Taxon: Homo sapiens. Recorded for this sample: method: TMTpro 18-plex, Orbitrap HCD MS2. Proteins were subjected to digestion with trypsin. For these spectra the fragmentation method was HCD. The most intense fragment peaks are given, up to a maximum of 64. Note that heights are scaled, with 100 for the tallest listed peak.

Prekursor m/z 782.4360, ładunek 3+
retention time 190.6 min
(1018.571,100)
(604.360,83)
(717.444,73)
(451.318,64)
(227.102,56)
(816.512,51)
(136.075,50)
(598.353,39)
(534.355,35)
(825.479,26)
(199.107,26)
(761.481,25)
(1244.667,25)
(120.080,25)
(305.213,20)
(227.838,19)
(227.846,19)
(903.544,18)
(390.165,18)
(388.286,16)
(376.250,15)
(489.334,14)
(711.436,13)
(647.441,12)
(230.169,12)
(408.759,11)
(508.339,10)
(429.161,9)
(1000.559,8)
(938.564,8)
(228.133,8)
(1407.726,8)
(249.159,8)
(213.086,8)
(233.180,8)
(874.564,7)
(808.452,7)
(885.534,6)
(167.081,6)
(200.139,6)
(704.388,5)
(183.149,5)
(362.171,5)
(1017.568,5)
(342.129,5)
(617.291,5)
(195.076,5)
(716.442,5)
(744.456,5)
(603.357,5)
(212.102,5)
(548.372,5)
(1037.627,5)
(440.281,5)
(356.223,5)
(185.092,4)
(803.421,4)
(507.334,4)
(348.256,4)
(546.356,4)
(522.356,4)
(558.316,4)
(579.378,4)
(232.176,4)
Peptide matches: {"(+304.21)-ALDLVSDPEYINLM(+15.99)K(+304.21)": "99%"}
PTMs: a TMTpro tag on the N-terminus, oxidation on M14 and a TMTpro tag on K15; Elemental formula: C93[13C]14H175N19[15N]4O32S; Calculated mass: 2344.2845 Da; Precursor mass error: +0.7 ppm; Explained intensity: 80%; Cleavages seen: 13 of 14; Protein match: Ubiquitin carboxyl-terminal hydrolase MINDY-3 (MINDY3, Q9H8M7); Stretches of unproven order: P8-E9
Fragment annotation: b_7 (1018.571) | b_3 (604.360) | b_4 (717.444) | y_1 (451.318) | internal-PE (227.102) | b_5 (816.512) | imm Y (136.075) | y_2 (598.353) | y_2-64 (534.355) | y_4 (825.479) | internal-PE-28 (199.107) | y_4-64 (761.481) | b_9 (1244.667) | intact tag (305.213) | b_6 (903.544) | internal-PEY (390.165) | b_1 (376.250) | b_2 (489.334) | y_3 (711.436) | y_3-64 (647.441) | internal-SDPE (429.161) | b_7-18 (1000.559) | y_5 (938.564) | internal-IN (228.133) | b_10 (1407.726) | internal-DP (213.086) | y_5-64 (874.564) | y_4-17 (808.452) | b_6-18 (885.534) | internal-IN-28 (200.139) | internal-DPE (342.129) | internal-PEYIN (617.291) | y_6-64 (1037.627) | y_3^2 (356.223) | internal-DP-28 (185.092) | a_1 (348.256)